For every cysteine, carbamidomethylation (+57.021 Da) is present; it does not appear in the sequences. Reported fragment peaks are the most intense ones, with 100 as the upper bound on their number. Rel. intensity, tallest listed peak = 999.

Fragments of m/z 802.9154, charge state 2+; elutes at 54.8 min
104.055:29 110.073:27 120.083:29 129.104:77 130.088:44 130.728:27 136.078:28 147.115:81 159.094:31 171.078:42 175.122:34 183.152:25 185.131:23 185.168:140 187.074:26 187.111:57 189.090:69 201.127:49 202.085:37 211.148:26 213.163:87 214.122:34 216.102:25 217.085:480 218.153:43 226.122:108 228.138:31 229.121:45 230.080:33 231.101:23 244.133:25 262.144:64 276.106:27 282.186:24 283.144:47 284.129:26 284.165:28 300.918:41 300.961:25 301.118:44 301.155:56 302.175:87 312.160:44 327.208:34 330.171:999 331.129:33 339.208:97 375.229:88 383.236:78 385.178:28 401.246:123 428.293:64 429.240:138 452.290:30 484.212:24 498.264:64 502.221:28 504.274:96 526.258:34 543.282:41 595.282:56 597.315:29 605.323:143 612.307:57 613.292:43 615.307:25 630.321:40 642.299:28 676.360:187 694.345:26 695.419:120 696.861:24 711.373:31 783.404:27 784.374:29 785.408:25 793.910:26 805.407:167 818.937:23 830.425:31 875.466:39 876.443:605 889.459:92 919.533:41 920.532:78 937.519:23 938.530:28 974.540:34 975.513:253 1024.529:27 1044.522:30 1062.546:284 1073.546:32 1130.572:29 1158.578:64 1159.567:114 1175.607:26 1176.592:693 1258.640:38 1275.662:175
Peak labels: 147.115 (y1) | 262.144 (y2) | 375.229 (y3) | 504.274 (y4) | 605.323 (y5) | 676.360 (y6) | 805.407 (y7) | 876.443 (y8) | 975.513 (y9) | 1062.546 (y10) | 1176.592 (y11) | 1275.662 (y12) | 217.085 (b2) | 330.171 (b3) | 429.240 (b4) | 543.282 (b5) | 630.321 (b6) | 129.104 (y1-H2O) | 130.088 (y1-NH3) | 244.133 (y2-H2O) | 1158.578 (y11-H2O) | 1159.567 (y11-NH3) | 1258.640 (y12-NH3) | 312.160 (b3-H2O) | 526.258 (b5-NH3) | 612.307 (b6-H2O) | 613.292 (b6-NH3) | 711.373 (b7-H2O) | 783.404 (b8-NH3) | 189.090 (a2) | 302.175 (a3) | 401.246 (a4) | 793.910 (precursor-H2O 2+) | 185.168 (int. LV-CO) | 187.111 (int. SV) | 201.127 (int. DL-CO) | 202.085 (int. NS) | 213.163 (int. LV) | 214.122 (int. VN) | 229.121 (int. DL) | 231.101 (int. TE) | 283.144 (int. VNS-H2O) | 301.155 (int. VNS) | 327.208 (int. LVN)
Possible peptides: {"TDLVNSVAEATELS[+27.9949]K": "fairly high, 90%"}
Modified residues: formylation on S14; Chemical formula: C67H113N17O28; Calculated monoisotopic mass: 1603.7941 Da; Explained intensity: 74%; Observed mass: 1603.816 Da; Stretches of unproven order: T1-D2

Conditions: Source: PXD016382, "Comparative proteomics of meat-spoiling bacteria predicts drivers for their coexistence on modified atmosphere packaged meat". Conditions of this sample: material: bacterial cells; medium: meat simulation medium; time: exponential growth phase. The protease used was trypsin. Data were collected with HCD fragmentation on Q Exactive HF-X.